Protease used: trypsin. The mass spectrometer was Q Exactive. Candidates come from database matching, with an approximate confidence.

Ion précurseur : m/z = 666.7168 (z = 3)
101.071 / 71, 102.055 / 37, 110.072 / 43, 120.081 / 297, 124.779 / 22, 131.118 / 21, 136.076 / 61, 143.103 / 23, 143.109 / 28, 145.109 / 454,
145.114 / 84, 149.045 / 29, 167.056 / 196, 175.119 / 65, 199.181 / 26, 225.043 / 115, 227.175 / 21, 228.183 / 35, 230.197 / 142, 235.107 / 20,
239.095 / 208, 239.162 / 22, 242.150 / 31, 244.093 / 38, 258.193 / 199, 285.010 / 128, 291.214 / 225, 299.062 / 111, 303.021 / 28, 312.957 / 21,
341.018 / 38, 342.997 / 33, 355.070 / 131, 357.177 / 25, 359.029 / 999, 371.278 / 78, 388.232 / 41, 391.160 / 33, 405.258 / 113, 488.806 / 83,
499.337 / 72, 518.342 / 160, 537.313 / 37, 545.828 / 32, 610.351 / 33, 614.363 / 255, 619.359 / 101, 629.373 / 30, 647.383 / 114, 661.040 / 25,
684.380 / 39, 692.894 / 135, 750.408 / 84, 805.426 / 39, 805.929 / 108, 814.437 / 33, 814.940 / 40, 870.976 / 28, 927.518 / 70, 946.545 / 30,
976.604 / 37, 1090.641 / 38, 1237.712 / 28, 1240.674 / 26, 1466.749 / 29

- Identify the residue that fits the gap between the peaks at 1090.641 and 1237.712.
  Gap 147.071: phenylalanine (F), residue mass 147.068.

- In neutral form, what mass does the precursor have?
  The neutral mass is 1997.129 Da, from (m/z − 1.00728) × 3.

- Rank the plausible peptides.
  [iTRAQ4plex]-LLQDFFNGK[iTRAQ4plex]ELNK[iTRAQ4plex]
Estimated confidence: 99%

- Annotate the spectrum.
  291.21 y1+, 405.26 y2+, 518.34 y3+, 647.38 y4+, 976.60 y6+, 488.81 y6++, 1090.64 y7+, 545.83 y7++, 1237.71 y8+, 619.36 y8++, 692.89 y9++, 750.41 y10++, 814.44 y11++, 870.98 y12++, 258.19 b1+, 371.28 b2+, 499.34 b3+, 614.36 b4+, 388.23 y2-NH3+, 629.37 y4-H2O+, 537.31 y7-NH3++, 610.35 y8-H2O++, 684.38 y9-NH3++, 805.43 y11-H2O++, 805.93 y11-NH3++, 230.20 a1+, 661.04 p-NH3+++, 242.15 internal LQ, 244.09 internal QD, 357.18 internal LQD, 391.16 internal QDF, 101.07 imm Q, 102.06 imm E, 120.08 imm F, 145.11 intact tag, 814.94 y11++ isotope